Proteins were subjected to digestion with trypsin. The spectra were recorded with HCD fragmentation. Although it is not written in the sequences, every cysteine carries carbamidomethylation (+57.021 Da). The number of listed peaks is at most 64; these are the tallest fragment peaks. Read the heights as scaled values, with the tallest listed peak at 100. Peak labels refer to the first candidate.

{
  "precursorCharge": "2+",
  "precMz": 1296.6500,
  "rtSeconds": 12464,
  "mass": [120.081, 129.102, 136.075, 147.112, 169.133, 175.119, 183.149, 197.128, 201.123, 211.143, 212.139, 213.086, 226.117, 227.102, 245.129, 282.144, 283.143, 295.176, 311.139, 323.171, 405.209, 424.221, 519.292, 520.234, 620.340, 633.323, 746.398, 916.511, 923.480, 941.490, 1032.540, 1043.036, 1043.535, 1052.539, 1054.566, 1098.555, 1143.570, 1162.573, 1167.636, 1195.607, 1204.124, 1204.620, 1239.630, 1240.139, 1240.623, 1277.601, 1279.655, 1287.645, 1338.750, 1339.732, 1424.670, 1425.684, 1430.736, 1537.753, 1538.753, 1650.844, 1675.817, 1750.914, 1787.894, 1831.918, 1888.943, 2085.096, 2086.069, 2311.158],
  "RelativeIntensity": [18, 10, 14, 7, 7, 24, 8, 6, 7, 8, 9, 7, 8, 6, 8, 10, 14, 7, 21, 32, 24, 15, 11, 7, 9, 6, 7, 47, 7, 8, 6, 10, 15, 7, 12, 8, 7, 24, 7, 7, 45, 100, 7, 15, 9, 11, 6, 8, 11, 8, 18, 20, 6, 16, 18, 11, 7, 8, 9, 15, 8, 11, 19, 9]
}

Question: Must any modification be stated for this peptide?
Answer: Yes. To be listed: carbamylation on the N-terminus.

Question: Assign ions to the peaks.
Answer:
y1+ +R: 175.119
y3+ +TE: 405.209
y4+ +D: 520.234
y5+ +L: 633.323
y6+ +L: 746.398
y8+ +GL: 916.511
y10+ +MD: 1162.573
y11+ +D: 1277.601
y12+ +F: 1424.670
y13+ +I: 1537.753
y14+ +L: 1650.844
y15+ +H: 1787.894
y16+ +T: 1888.943
y18++ +PV: 1043.036
y21++ +PPQ: 1204.124
y22++ +A: 1239.630
b3+ +[Carbamyl]-AAP: 283.143
b13+: 1430.736
y19-NH3++: 1098.555
y21-NH3++: 1195.607
prec-H2O++: 1287.645
internal PPQ: 323.171
internal PPQPV: 519.292
internal PPQPVT: 620.340
F immonium: 120.081
y18++ isotope: 1043.535
y21++ isotope: 1204.620
y22++ isotope: 1240.139
y12+ isotope: 1425.684
y13+ isotope: 1538.753

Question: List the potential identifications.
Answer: [Carbamyl]-AAPPQPVTHLIFDMDGLLLDTER
Chance of being right: 0.99